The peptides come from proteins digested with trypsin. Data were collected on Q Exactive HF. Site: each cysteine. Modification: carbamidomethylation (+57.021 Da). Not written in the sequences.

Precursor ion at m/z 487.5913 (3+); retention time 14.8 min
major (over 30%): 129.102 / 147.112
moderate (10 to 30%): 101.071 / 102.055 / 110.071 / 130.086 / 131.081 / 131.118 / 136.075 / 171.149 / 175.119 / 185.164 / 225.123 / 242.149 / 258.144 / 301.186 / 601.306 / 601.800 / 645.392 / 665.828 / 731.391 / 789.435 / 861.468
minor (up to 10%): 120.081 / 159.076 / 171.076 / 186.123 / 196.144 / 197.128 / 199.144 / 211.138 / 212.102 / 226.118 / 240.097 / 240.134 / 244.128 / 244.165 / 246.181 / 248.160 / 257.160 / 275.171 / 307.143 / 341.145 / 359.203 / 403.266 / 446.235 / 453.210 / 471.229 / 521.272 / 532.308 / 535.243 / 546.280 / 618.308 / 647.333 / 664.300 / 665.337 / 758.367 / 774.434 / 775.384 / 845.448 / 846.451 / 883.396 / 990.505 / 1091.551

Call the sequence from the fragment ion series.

The precursor is at m/z 487.5913, its charge is 3+, and its neutral mass is 1459.752 Da.

The y series is read from the C-terminus and starts from water plus a proton (19.018):
y1 147.112: +128.094 = K
y2 275.171: +128.059 = Q
y3 403.266: +128.095 = K
y4 532.308: +129.042 = E
y5 645.392: +113.084 = L/I
y6 774.434: +129.042 = E
y7 861.468: +87.034 = S
y8 990.505: +129.037 = E
y9 1091.551: +101.046 = T
Mass difference, last y ion to MH+: 369.21 = a gap of unknown composition

So far the sequence reads {369.21}TESELEKQK, with masses in place of the unread parts. I and L are not distinguished.

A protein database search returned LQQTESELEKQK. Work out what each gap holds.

369.21 = LQQ (calculated 369.201)
The whole peptide comes to 1459.752 Da, against 1459.752 measured.

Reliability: 99%
Fragment annotation:
147.112 → y1+ +K
275.171 → y2+ +Q
403.266 → y3+ +K
532.308 → y4+ +E
645.392 → y5+ +L
774.434 → y6+ +E
861.468 → y7+ +S
990.505 → y8+ +E
1091.551 → y9+ +T
546.280 → y9++
242.149 → b2+ +LQ
129.102 → y1-H2O+
130.086 → y1-NH3+
257.160 → y2-H2O+
258.144 → y2-NH3+
601.306 → y10-H2O++
601.800 → y10-NH3++
665.337 → y11-H2O++
665.828 → y11-NH3++
225.123 → b2-NH3+
101.071 → Q immonium
102.055 → E immonium